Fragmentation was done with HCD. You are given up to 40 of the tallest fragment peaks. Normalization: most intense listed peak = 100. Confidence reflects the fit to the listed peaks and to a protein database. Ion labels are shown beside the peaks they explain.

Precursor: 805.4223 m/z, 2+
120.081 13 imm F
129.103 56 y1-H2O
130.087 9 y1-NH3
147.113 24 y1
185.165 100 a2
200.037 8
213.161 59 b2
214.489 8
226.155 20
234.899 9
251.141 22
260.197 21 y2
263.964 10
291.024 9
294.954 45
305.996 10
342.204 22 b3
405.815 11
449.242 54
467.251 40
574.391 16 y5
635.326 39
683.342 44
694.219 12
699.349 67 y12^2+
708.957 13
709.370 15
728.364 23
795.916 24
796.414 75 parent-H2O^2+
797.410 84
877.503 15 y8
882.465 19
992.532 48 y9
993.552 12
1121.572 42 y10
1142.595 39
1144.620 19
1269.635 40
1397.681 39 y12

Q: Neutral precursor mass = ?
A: Neutral mass: 1608.830 Da; formula: (m/z − 1.00728) × 2.

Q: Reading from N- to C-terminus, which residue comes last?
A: Lysine (K).

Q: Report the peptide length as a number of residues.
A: 14 amino acid residues.

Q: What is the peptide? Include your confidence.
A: {"LVEFEDSTDKSVIK": 0.99}

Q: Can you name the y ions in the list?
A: y1, y2, y5, y8, y9, y10 and y12.

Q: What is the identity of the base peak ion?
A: mz=185.165; ion=a2; description=the first 2 residues (LV), charge 1+, minus CO

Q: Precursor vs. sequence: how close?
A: Using the theoretical m/z of 805.4196, one obtains an error of +3.3 ppm.

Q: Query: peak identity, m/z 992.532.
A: m/z 992.532 is identified as y9, representing the last 9 residues (DSTDKSVIK), charge 1+.